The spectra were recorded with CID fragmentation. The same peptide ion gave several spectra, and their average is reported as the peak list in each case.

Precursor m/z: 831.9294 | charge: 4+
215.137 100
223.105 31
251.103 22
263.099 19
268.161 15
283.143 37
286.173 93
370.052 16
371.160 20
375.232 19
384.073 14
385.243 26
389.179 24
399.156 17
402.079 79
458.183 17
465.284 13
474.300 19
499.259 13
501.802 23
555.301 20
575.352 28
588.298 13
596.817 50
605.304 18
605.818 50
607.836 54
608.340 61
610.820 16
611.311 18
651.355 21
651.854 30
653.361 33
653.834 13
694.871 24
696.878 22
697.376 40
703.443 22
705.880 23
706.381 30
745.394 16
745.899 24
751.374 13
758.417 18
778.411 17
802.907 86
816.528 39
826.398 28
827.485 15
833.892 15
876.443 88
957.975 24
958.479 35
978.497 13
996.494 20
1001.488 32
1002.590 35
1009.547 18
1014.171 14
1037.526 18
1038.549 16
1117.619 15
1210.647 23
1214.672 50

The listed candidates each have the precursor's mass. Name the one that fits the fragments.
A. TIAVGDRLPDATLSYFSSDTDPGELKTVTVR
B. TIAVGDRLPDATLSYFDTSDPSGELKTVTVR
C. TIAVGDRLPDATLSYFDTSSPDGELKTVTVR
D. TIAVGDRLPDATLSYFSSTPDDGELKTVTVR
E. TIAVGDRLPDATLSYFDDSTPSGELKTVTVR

Answer: C (TIAVGDRLPDATLSYFDTSSPDGELKTVTVR).

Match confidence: confident
Interpreted peaks:
b2: 215.14
b3: 286.17
y16++: 876.44
y15++: 802.91
y11++ iso1: 608.34
y11++: 607.84
b12-H2O++: 596.82
y11: 1214.67
b12++: 605.82
b14-NH3++: 697.38
y7: 816.53
y9: 1002.59
y17++ iso1: 958.48
b13-H2O++: 653.36
y18++: 1001.49
internal-SY-CO: 223.11
y12++ iso1: 651.85
b14++ iso1: 706.38
y5: 575.35
b4: 385.24
y13++: 694.87
y17++: 957.98
y14++ iso1: 745.90
b12: 1210.65
b14++: 705.88
y9++: 501.80
internal-SY: 251.10
y6: 703.44
b14-H2O++: 696.88
y12++: 651.36
b11++: 555.30
y3: 375.23
internal-FD: 263.10
y4: 474.30
y29+++: 1037.53
internal-PDGE: 399.16
b15-H2O++: 778.41
y14++: 745.39
b10: 1038.55
b3-H2O: 268.16
y10: 1117.62